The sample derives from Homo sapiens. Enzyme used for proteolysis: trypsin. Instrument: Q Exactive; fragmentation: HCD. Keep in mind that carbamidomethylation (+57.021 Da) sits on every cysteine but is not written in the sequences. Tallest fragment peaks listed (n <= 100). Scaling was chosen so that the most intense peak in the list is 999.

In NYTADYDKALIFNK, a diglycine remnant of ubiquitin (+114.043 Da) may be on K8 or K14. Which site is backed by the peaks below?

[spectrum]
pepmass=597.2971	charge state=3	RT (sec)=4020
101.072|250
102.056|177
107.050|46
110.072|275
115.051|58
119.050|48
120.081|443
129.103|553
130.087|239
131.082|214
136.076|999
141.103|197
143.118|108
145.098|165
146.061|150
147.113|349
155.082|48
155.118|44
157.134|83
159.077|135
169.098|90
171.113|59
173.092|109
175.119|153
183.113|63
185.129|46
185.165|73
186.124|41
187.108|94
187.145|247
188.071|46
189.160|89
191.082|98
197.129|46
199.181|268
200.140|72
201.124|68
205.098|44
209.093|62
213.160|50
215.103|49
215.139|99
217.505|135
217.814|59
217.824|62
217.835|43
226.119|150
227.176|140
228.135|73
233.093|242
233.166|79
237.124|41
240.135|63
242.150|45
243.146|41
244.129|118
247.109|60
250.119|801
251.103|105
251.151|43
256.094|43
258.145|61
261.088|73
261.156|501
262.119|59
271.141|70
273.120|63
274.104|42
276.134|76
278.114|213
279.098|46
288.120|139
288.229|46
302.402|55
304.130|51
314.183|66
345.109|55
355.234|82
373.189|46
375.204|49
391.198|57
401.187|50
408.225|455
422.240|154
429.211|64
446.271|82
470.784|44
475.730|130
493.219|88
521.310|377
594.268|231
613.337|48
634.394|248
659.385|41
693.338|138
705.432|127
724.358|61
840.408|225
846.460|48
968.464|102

Ion(s) y1 at 147.113, y3 at 408.225 and y4 at 521.310: match for K8, no match for K14. K8 carries the modification: NYTADYDK[+114.0429]ALIFNK.

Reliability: very strong, 99%
What each peak is: 147.113 y1; 261.156 y2; 131.082 y2 2+; 408.225 y3; 521.310 y4; 634.394 y5; 705.432 y6; 613.337 y9 2+; 278.114 b2; 129.103 y1-H2O; 130.087 y1-NH3; 243.146 y2-H2O; 244.129 y2-NH3; 391.198 y3-NH3; 261.088 b2-NH3; 250.119 a2; 288.120 int TAD; 375.204 int IFN; 429.211 int DK[+114.0429]A; 120.081 imm(F); 136.076 imm(Y)
Probably co-isolated: LLQFVTGTCR, 2+, precursor 597.82. Ions: 175.119 y1; 227.176 b2; 355.234 b3; 493.219 y4; 594.268 y5; 693.338 y6; 840.408 y7; 968.464 y8